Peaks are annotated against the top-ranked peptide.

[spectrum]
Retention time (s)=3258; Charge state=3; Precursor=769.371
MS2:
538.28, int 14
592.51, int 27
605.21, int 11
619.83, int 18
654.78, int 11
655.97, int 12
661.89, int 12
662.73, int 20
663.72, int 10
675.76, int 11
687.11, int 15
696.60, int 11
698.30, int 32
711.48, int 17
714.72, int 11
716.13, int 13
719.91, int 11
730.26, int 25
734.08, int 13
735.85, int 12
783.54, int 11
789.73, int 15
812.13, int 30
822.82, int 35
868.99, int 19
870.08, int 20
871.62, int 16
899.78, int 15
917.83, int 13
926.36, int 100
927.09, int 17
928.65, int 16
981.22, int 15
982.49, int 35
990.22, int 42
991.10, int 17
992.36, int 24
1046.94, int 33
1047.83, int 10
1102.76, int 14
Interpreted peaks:
662.73,y11^2
698.30,y18^3
783.54,y13^2
812.13,y14^2
868.99,y15^2
926.36,y16^2
990.22,y17^2
1046.94,y18^2
Proposed sequence: LTLQNNGEIDQSGPERYESR
Confidence: 0.90
Alternative assignments: none
Bonds covered: 7 of 19; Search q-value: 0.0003; Protein: COG1361 S-layer family protein (JK351_09060, A0A8T5CPB4); Protein positions: 26-45; Protein's organism: Haloferax volcanii; Observed mass: 2305.091 Da; Order not fixed by the main ion series: L1-T2, E8-I9, D10-R20

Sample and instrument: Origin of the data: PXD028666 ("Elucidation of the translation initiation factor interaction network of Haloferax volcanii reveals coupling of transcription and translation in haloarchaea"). Species sampled: Haloferax volcanii. The sample: material: cytoplasmic extract, nickel affinity eluate; extract: His6-tag co-affinity isolation, tryptic digest. Peptides were generated by digestion with trypsin. Instrument and fragmentation method: LTQ Orbitrap Velos, CID. The fragment scans are low resolution (about ±0.5 m/z).